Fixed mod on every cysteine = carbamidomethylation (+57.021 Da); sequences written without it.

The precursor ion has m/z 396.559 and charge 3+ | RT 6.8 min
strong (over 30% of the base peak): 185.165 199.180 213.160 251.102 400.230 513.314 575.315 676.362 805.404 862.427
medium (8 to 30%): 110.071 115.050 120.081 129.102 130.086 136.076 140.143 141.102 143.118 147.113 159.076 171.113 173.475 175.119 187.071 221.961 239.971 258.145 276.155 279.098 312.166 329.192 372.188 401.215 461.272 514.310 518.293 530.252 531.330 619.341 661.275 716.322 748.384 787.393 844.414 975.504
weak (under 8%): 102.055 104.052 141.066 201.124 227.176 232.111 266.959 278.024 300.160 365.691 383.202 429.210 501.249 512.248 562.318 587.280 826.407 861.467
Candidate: VLLGETGK(gg)EK [99%]
PTMs: a diglycine remnant of ubiquitin on K8 | Chemical formula: C51H90N14O18 | Theoretical neutral mass: 1186.6558 Da | Matched intensity: 58% | Backbone bonds with an ion: 8 of 9 | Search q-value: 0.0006 | Protein: Small ribosomal subunit protein uS17 (Rps11, P62281) | Protein's organism: Mus musculus | Neutral mass: 1186.655 Da | Residues whose order the peaks leave open: V1-L2
Ion assignments:
102.055 immonium E
129.102 y1-H2O
130.086 y1-NH3
141.066 internal TG-H2O
143.118 internal LG-CO
147.113 y1
159.076 internal TG
171.113 internal LG
185.165 a2
187.071 internal GE
199.180 internal LL-CO
213.160 b2
227.176 internal LL
258.145 y2-H2O
276.155 y2
372.188 internal K(gg)E
383.202 internal TGK(gg)-H2O
401.215 internal TGK(gg)
429.210 internal GK(gg)E
518.293 y3
530.252 internal ETGK(gg)
575.315 y4
676.362 y5
787.393 y6-H2O
805.404 y6
844.414 y7-H2O
862.427 y7
975.504 y8

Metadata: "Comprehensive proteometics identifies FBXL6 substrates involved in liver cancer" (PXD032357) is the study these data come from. Source species: Mus musculus. Conditions of this sample: material: liver tissue; health: hepatocellular carcinoma. The peptides result from digestion with trypsin. Spectra were recorded on Orbitrap Fusion using HCD fragmentation.